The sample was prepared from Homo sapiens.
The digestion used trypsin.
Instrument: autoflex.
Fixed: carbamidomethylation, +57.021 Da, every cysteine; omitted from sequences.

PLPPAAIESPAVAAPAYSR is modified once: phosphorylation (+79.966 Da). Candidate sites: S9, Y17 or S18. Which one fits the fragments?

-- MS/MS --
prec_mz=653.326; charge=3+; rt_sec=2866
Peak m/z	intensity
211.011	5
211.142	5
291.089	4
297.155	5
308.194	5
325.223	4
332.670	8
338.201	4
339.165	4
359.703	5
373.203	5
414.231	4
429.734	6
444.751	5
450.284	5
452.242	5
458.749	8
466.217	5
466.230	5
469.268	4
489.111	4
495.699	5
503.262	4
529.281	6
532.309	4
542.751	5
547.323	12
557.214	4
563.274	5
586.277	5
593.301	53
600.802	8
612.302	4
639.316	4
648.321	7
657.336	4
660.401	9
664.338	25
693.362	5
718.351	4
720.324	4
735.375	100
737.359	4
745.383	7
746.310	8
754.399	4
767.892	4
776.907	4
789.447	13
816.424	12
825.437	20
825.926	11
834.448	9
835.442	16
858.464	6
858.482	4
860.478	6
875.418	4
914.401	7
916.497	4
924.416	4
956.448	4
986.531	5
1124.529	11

The modification resides on S9; written in full, PLPPAAIES(+79.97)PAVAAPAYSR. Checked against y5 at 593.301, y6 at 664.338 and y7 at 735.375: S9 fits, no fit for Y17. The ions y5 at 593.301, y6 at 664.338 and y7 at 735.375 fit S9 and not S18.

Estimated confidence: 0.99
Marked peaks:
211.142 → b2
297.155 → y5^2+
308.194 → b3
332.670 → y6^2+
547.323 → b6
593.301 → y5
600.802 → y12-H3PO4^2+
657.336 → y13-H3PO4^2+
660.401 → b7
664.338 → y6
718.351 → y7-NH3
735.375 → y7
776.907 → y16-H3PO4^2+
789.447 → b8
816.424 → y8-H2O
825.437 → y17-H3PO4^2+
834.448 → y8
858.464 → b9-H3PO4
956.448 → b9
1124.529 → b11